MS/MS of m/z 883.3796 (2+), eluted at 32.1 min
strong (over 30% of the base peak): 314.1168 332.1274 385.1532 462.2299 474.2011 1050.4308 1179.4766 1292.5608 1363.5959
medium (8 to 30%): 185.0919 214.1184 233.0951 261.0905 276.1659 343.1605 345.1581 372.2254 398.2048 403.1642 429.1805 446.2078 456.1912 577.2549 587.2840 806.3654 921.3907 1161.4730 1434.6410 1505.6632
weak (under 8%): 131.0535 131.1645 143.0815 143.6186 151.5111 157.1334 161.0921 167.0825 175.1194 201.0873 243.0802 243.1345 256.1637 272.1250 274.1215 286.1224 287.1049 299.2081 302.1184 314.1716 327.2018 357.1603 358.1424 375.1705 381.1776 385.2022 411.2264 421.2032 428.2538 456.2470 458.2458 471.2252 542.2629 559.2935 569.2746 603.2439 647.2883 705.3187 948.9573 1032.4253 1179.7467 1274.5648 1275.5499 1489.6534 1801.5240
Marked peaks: int AA = 143.0815, y1+ = 175.1194, int AAA = 214.1184, a2+ = 233.0951, b2-H2O+ = 243.0802, int IE = 243.1345, int AAI = 256.1637, b2+ = 261.0905, int MAA = 274.1215, y2+ = 276.1659, b3-H2O+ = 314.1168, int AIE = 314.1716, int AAAI = 327.2018, b3+ = 332.1274, int MAAA = 345.1581, a4+ = 375.1705, b4-H2O+ = 385.1532, b4+ = 403.1642, a5+ = 446.2078, b5-H2O+ = 456.1912, y4+ = 462.2299, b5+ = 474.2011, a6+ = 559.2935, b6-H2O+ = 569.2746, y5+ = 577.2549, b6+ = 587.2840, y6+ = 705.3187, y7+ = 806.3654, y8+ = 921.3907, y9-H2O+ = 1032.4253, y9+ = 1050.4308, y10-H2O+ = 1161.4730, y10+ = 1179.4766, y11+ = 1292.5608, y12+ = 1363.5959, y13+ = 1434.6410, y14+ = 1505.6632
Candidate sequences:
1. EMAAAIEEDTQDGETR - 0.99
Formula: C69H112N20O32S; Calculated monoisotopic mass: 1764.7472 Da; Matched intensity: 84%; Species: Paracoccus denitrificans; Observed mass: 1764.745 Da; Stretches of unproven order: E1-M2, G13-E14

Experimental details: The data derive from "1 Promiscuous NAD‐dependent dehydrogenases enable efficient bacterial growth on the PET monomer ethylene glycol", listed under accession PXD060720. Species: Paracoccus denitrificans SD1. Conditions of this sample: material: cells. The protease used was trypsin. Fragmentation by HCD; spectra measured on Orbitrap Exploris 480.